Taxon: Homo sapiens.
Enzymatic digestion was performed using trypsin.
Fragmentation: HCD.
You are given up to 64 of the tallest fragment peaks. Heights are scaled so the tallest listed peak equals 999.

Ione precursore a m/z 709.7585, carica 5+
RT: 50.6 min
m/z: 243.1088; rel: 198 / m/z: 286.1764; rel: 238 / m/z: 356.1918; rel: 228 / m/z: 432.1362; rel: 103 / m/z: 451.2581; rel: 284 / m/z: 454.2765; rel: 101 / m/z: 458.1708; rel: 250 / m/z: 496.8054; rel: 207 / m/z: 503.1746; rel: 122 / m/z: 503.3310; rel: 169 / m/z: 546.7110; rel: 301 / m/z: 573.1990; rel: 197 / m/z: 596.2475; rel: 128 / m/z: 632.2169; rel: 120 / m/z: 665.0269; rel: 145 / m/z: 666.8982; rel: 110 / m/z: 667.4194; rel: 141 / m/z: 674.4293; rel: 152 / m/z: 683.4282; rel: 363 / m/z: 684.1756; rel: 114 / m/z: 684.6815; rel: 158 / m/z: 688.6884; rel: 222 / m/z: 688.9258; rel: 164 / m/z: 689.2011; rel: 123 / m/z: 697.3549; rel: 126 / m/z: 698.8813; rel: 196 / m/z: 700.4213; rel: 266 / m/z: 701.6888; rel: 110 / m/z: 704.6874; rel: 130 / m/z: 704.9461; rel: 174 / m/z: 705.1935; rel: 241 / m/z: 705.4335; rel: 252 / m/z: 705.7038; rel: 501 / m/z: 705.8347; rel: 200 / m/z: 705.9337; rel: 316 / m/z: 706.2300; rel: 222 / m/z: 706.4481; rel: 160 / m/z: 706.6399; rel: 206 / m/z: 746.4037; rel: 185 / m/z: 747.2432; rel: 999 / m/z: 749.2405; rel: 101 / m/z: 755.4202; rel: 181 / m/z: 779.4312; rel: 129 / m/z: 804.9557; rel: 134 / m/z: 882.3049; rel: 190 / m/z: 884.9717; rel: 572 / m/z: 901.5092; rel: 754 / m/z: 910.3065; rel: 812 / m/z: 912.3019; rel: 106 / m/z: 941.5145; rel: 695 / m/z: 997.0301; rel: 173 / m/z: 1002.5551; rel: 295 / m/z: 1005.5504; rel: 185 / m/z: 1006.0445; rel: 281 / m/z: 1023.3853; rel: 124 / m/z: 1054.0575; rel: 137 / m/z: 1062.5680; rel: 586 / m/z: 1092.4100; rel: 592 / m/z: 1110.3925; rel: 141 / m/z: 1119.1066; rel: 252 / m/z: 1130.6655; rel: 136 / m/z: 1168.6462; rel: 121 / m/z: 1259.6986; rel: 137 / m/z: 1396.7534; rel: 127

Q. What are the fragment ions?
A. 503.3310: y4 | 901.5092: y8 | 451.2581: y8^2 | 1002.5551: y9 | 1259.6986: y11 | 1396.7534: y12 | 698.8813: y12^2 | 755.4202: y13^2 | 804.9557: y14^2 | 884.9717: y15^2 | 941.5145: y16^2 | 1005.5504: y17^2 | 1062.5680: y18^2 | 1119.1066: y19^2 | 746.4037: y19^3 | 1168.6462: y20^2 | 779.4312: y20^3 | 432.1362: b3 | 503.1746: b4 | 632.2169: b5 | 747.2432: b6 | 910.3065: b7 | 1023.3853: b8 | 997.0301: y17-17^2 | 1054.0575: y18-17^2 | 1092.4100: b9-18 | 243.1088: int. NQ | 286.1764: int. SVV | 356.1918: int. LNQ | 458.1708: int. PC(cam)AE | 573.1990: int. PC(cam)AED | 1006.0445: y17^2 13C

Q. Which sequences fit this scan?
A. (carb)-MPC(cam)AEDYLSVVLNQLC(cam)VLHEKTPVSDRVTK
Confidence: very high

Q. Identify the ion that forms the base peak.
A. What appears at m/z 747.2432 is b6, namely the first 6 residues (MPCAED), charge 1+.

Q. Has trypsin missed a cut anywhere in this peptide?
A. The missed-cleavage count is 2, with no cut after K21 and R27.

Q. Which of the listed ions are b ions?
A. b3, b4, b5, b6, b7 and b8.